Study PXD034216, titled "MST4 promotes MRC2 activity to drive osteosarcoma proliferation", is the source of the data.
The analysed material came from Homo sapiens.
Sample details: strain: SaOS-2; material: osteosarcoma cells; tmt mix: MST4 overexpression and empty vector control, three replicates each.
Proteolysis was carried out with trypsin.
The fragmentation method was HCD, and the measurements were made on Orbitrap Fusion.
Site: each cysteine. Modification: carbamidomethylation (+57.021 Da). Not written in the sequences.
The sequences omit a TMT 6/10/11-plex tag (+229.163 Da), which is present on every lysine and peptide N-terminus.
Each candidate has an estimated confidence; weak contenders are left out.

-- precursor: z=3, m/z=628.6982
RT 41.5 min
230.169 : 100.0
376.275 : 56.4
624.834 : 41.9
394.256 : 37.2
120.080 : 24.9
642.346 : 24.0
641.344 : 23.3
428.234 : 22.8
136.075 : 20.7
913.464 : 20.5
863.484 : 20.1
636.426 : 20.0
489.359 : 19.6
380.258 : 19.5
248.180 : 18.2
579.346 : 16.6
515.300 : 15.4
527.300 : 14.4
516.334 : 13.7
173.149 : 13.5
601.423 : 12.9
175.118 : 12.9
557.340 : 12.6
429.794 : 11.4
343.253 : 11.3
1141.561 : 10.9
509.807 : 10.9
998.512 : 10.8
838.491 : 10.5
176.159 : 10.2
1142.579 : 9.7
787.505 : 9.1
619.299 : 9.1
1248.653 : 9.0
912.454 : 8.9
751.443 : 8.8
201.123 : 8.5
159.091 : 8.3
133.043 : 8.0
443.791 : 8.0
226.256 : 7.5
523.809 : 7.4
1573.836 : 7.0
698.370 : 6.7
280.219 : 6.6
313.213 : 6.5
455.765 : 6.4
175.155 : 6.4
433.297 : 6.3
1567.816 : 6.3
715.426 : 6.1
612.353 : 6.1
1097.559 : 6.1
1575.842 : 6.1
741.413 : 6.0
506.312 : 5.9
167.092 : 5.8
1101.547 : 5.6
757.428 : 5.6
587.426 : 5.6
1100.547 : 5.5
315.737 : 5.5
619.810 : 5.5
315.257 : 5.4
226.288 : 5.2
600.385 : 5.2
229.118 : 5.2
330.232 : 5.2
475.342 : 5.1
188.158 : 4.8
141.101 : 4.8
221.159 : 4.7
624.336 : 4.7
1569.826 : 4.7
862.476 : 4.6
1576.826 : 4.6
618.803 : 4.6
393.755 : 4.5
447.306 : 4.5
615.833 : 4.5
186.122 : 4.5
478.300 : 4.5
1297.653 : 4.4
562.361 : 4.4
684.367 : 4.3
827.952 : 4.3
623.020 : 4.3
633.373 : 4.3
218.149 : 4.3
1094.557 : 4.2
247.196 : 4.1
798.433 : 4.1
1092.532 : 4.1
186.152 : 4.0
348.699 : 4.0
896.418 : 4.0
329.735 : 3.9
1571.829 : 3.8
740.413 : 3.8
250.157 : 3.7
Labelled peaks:
| m/z | ion |
|---|---|
| 120.080 | immonium F |
| 133.043 | immonium C(cam) |
| 230.169 | cleaved tag |
| 329.735 | b2++ |
| 376.275 | y1 |
| 394.256 | b3++ |
| 443.791 | b4++ |
| 489.359 | y2 |
| 523.809 | b5++ |
| 587.426 | b1 |
| 615.833 | b7-H2O++ |
| 623.020 | p-NH3+++ |
| 624.834 | b7++ |
| 636.426 | y3 |
| 698.370 | b8++ |
| 787.505 | b3 |
| 838.491 | y5 |
| 998.512 | y6 |
| 1248.653 | b7 |
| 1297.653 | y9 |
Sequence: KAEVCSDFLK
Confidence in the match: 99%
Could also be: none in contention
Theoretical neutral mass: 1883.0795 Da
Precursor mass error: -3.6 ppm
Share of listed intensity explained: 37%
Bond coverage: 8 of 9
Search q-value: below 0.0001
Protein match: Zinc finger CCCH domain-containing protein 3 (ZC3H3, Q8IXZ2)
Position in protein: 752-761
Taxon: Homo sapiens
Residues the ladder does not order: S6-D7